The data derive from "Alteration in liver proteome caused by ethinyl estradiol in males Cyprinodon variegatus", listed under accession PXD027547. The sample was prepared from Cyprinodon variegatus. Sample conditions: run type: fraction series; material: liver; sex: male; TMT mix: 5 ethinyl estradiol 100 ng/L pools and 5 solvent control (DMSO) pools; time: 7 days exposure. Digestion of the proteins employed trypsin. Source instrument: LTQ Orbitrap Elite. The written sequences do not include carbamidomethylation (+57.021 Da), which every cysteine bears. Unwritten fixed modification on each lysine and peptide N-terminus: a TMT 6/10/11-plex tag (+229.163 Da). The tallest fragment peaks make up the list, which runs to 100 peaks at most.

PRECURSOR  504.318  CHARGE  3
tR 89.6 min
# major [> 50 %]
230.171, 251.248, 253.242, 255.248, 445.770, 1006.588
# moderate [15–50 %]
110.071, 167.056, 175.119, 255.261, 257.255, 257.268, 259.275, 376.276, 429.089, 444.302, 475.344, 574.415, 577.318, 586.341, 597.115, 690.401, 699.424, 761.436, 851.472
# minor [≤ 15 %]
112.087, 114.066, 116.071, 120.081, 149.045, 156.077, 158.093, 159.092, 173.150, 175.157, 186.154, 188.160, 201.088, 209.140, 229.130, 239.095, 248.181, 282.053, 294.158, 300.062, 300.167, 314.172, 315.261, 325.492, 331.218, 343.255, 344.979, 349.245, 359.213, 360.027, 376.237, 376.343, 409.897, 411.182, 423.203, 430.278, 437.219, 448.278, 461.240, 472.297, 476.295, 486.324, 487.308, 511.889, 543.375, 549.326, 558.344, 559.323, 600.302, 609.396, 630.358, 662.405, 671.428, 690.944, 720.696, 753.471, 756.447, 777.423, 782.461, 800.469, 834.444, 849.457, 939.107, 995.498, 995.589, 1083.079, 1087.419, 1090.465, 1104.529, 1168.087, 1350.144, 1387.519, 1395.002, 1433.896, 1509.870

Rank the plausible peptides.
EINITHVVK
Confidence: high

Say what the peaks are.
  110.07 Imm-H
  230.17 cleaved tag
  331.22 a1
  359.21 b1
  376.28 y1
  444.30 a2
  472.30 b2
  475.34 y2
  558.34 a3
  574.42 y3
  586.34 b3
  671.43 a4
  699.42 b4
  782.46 b5-H2O
  800.47 b5

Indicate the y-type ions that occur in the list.
y1, y2 and y3.

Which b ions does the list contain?
b1, b2, b3, b4 and b5.

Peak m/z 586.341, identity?
What appears at m/z 586.341 is b3, namely the first 3 residues (EIN), charge 1+.